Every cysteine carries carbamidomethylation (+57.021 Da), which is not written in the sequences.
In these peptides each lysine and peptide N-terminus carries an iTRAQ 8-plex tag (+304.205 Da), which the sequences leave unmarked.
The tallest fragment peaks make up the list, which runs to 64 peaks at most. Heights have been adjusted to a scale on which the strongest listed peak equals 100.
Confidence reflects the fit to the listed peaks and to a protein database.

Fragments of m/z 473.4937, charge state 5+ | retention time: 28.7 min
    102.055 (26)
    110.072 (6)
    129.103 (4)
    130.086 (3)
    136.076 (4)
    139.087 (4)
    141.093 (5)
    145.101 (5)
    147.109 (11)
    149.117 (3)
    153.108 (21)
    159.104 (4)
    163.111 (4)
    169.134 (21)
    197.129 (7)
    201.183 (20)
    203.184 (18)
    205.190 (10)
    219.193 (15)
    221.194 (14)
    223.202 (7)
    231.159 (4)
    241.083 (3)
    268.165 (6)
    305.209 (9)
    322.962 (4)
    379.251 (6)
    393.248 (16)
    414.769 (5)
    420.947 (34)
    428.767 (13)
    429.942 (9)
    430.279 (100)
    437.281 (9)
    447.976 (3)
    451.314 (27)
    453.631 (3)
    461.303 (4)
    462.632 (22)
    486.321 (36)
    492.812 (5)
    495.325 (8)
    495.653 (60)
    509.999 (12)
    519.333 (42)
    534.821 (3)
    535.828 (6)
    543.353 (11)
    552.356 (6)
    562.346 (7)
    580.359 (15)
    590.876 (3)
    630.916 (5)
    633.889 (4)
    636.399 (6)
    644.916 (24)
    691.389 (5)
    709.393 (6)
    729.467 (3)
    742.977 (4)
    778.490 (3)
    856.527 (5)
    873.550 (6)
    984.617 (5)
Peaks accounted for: y1 +K (451.314) | y2 +E (580.359) | y3 +E (709.393) | b1++ +R (231.159) | b4++ +VPQ (393.248) | b5 +A (856.527) | b5++ (428.767) | b6++ +K (644.916) | b6+++ (430.279) | b7+++ +P (462.632) | b8++ +V (742.977) | b8+++ (495.653) | b9++ +A (778.490) | b9+++ (519.333) | b10+++ +V (552.356) | y2-H2O (562.346) | y3-H2O (691.389) | b2-NH3 (543.353) | b6-NH3++ (636.399) | int. VP-CO (169.134) | int. VP (197.129) | int. PVA (268.165) | imm. E (102.055) | whole tag (305.209)
Sequence: RVPQAKPVAVEEK - 99%
Modified residues: only the fixed ones
Molecular formula: C85[13C]21H183N28[15N]3O28
Precursor error: -6.1 ppm
Share of listed intensity explained: 57%
Bond coverage: 10 of 12
Protein match: Coiled-coil domain containing 12 (CCDC12, A0A8C2SHY2)
Observed mass: 2362.432 Da
Stretches of unproven order: V2-Q4

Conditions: Taxon: Capra hircus. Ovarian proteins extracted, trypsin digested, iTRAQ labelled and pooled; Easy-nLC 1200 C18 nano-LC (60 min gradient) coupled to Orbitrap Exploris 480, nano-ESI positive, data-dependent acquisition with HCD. Conditions of this sample: strain: Anhui white goat; material: ovary; itraq mix: prepubertal and pubertal ovaries. Proteolysis: trypsin.